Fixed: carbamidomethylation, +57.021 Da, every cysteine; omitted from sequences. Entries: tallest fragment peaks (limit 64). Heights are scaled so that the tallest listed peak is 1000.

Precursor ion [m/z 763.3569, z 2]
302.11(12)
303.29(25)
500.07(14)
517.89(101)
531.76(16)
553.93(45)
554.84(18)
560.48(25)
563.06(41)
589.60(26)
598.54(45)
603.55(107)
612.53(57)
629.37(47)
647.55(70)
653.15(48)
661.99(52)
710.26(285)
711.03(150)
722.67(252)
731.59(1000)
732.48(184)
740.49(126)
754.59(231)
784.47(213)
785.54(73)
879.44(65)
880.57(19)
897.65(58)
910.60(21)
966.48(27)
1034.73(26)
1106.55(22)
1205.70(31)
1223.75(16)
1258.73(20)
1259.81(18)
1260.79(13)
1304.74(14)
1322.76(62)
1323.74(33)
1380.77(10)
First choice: [Formyl]-M[Oxidation]SGGDHIHSGTVVGK 70% / M[Oxidation]S[Formyl]GGDHIHSGTVVGK 20%
Neutral mass: 1524.699 Da
Interpreted peaks (first sequence):
302.11  b3-H2O
303.29  y3
517.89  y10^2
560.48  y6
563.06  b11^2
629.37  b6
647.55  y7
661.99  b13^2
754.59  precursor-H2O^2
784.47  y8
785.54  y8 M+1
879.44  b8
897.65  y9
966.48  b9
1034.73  y10
1106.55  b11-H2O
1205.70  b12-H2O
1223.75  b12
1304.74  b13-H2O
1322.76  b13
1323.74  b13 M+1

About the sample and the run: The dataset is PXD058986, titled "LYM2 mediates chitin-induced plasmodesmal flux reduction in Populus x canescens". Sample origin: Populus tremula x Populus alba. The study asks whether poplar LYM2 paralogs and PcLYM2-2 splice variants are made as proteins and bind chitin. Leaf protein extracts of soil-grown grey poplar were enriched on chitin magnetic beads, and the pull-downs were separated by SDS-PAGE, digested in-gel and analysed by LC-MS/MS; there is no control group. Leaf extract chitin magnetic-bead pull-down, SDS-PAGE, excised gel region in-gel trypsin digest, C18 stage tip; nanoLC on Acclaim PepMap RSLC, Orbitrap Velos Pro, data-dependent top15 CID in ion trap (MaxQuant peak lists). The sample: strain: INRA 717-1B4; material: leaf; extract: chitin bead affinity pull-down, SDS-PAGE gel slice in-gel tryptic digest. Peptides were produced with trypsin as the protease. Source instrument: LTQ Orbitrap Velos. Fragments were measured at unit resolution, so match them within 0.5 m/z.